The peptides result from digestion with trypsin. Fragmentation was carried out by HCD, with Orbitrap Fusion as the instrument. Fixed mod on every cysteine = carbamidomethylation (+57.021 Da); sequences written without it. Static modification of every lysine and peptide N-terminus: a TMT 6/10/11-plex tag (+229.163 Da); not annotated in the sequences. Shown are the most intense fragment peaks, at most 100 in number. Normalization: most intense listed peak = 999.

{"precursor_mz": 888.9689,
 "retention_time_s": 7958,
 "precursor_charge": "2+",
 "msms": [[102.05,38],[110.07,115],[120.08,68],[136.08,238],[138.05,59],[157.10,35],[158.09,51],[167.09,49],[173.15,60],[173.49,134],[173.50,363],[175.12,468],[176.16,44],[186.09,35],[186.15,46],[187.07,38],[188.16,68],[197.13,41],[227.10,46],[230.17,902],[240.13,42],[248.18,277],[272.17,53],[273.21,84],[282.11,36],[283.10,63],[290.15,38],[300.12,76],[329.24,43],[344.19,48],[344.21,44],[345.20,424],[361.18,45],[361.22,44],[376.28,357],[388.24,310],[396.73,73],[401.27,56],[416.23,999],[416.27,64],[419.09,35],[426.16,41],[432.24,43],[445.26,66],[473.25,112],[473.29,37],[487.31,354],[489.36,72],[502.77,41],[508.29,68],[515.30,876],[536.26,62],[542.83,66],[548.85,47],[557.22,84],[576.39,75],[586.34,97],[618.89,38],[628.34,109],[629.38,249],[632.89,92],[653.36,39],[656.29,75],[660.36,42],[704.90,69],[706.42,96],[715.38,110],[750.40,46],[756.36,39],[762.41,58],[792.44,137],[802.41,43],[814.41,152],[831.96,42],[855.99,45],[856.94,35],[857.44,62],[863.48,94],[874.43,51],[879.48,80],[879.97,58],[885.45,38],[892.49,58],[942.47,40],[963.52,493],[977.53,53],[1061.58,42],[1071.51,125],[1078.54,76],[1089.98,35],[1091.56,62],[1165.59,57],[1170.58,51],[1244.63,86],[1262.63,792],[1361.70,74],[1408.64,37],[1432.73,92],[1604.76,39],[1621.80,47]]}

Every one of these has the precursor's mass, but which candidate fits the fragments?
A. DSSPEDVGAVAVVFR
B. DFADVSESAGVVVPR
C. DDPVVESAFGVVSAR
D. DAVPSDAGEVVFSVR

Answer: D

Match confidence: 99%
Peak annotations:
mz,ion
175.12,y1
361.22,y3
508.29,y4
706.42,y6
892.49,y8
963.52,y9
1078.54,y10
1165.59,y11
1262.63,y12
1361.70,y13
1432.73,y14
345.20,b1
416.23,b2
515.30,b3
814.41,b6
885.45,b7
942.47,b8
1071.51,b9
1170.58,b10
158.09,y1-NH3
344.19,y3-NH3
473.25,y9-H2O^2
1244.63,y12-H2O
388.24,a2
487.31,a3
879.97,precursor-H2O^2
187.07,internal DA
197.13,internal VP
282.11,internal PSD-H2O
300.12,internal PSD
557.22,internal PSDAGE
102.05,E immonium
120.08,F immonium
230.17,intact tag